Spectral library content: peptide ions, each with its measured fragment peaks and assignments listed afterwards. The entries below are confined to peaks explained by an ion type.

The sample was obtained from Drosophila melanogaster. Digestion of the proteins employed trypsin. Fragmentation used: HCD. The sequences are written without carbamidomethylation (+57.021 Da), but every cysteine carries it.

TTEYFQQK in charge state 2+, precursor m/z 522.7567
101.072 -> 14.6 = imm Q
102.056 -> 13.0 = imm E
120.082 -> 23.7 = imm F
129.103 -> 100.0 = y1-H2O
130.087 -> 91.3 = y1-NH3
136.076 -> 63.3 = imm Y
147.114 -> 41.5 = y1
175.109 -> 60.2 = a2
185.093 -> 44.5 = b2-H2O
203.104 -> 40.5 = b2
257.162 -> 10.0 = y2-H2O
258.147 -> 16.6 = y2-NH3
275.173 -> 16.0 = y2
276.135 -> 10.9 = internal-FQ
314.136 -> 18.1 = b3-H2O
385.220 -> 12.3 = y3-H2O
386.205 -> 14.1 = y3-NH3
403.230 -> 11.9 = y3
550.301 -> 34.5 = y4
713.365 -> 59.0 = y5
842.409 -> 52.6 = y6
Posterior probability: 0.99

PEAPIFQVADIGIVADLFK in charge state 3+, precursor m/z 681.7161
101.072 -> 28.1 = imm Q
120.082 -> 100.0 = imm F
129.103 -> 17.5 = y1-H2O
143.118 -> 18.4 = internal-VA-CO
147.113 -> 14.9 = y1
171.113 -> 9.4 = internal-VA
201.124 -> 12.2 = internal-DI-CO
228.136 -> 9.8 = internal-QV
229.119 -> 10.1 = internal-DI
276.135 -> 25.7 = internal-FQ
286.140 -> 29.4 = internal-VAD
294.183 -> 22.6 = y2
298.141 -> 33.1 = b3
399.223 -> 11.2 = internal-VADI
407.267 -> 21.9 = y3
414.199 -> 10.5 = internal-QVAD
480.283 -> 13.4 = a5
508.280 -> 68.7 = b5
522.294 -> 9.5 = y4
593.334 -> 22.2 = y5
655.347 -> 42.9 = b6
692.401 -> 40.1 = y6
783.409 -> 54.1 = b7
805.485 -> 18.1 = y7
862.506 -> 63.8 = y8
1068.539 -> 23.6 = b10
1090.617 -> 23.5 = y10
1161.657 -> 19.9 = y11
Posterior probability: 0.99

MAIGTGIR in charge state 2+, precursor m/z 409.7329
104.054 -> 42.0 = imm M
143.119 -> 23.9 = internal-IG-CO
171.114 -> 6.6 = internal-IG
175.091 -> 61.4 = a2
175.120 -> 18.6 = y1
203.086 -> 48.9 = b2
345.226 -> 6.8 = y3
446.274 -> 12.3 = y4
485.285 -> 8.5 = y5-H2O
486.268 -> 4.9 = y5-NH3
503.296 -> 100.0 = y5
616.381 -> 97.5 = y6
687.418 -> 61.6 = y7
Posterior probability: 0.99

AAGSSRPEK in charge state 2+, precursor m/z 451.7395
115.087 -> 53.0 = a2
129.067 -> 3.4 = internal-AG
129.103 -> 10.3 = y1-H2O
130.087 -> 5.4 = y1-NH3
143.082 -> 40.2 = b2
145.062 -> 2.2 = internal-GS
147.113 -> 6.6 = y1
200.104 -> 5.9 = b3
373.210 -> 3.7 = y3
380.702 -> 10.8 = y7^2
388.195 -> 4.4 = internal-GSSR
416.222 -> 13.6 = y8^2
530.270 -> 3.1 = b6
616.344 -> 10.2 = y5
703.381 -> 12.0 = y6
742.388 -> 8.1 = y7-H2O
743.376 -> 3.2 = y7-NH3
756.367 -> 5.1 = b8
760.399 -> 100.0 = y7
831.435 -> 14.9 = y8
Posterior probability: 0.99

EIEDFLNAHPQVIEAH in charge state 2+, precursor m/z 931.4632
102.056 -> 6.7 = a1
110.072 -> 49.3 = imm H
120.082 -> 9.8 = imm F
156.077 -> 100.0 = y1
209.104 -> 8.9 = y2-H2O
215.140 -> 32.9 = a2
225.124 -> 9.4 = b2-H2O
227.115 -> 40.2 = y2
243.135 -> 14.4 = b2
245.078 -> 12.9 = internal-ED
325.188 -> 8.1 = internal-PQV
338.147 -> 9.7 = y3-H2O
356.158 -> 19.3 = y3
469.195 -> 16.5 = b4-H2O
469.242 -> 10.0 = y4
487.204 -> 8.6 = b4
568.315 -> 6.9 = y5
606.279 -> 7.8 = a5
616.264 -> 7.5 = b5-H2O
634.275 -> 10.1 = b5
638.353 -> 10.0 = internal-PQVIEA
775.413 -> 11.2 = y7-H2O
793.424 -> 60.0 = y7
914.429 -> 7.2 = b8-H2O
1001.524 -> 7.7 = y9
1041.502 -> 6.9 = a9
1069.499 -> 13.7 = b9
1115.564 -> 14.3 = y10
1228.648 -> 10.4 = y11
Posterior probability: 0.99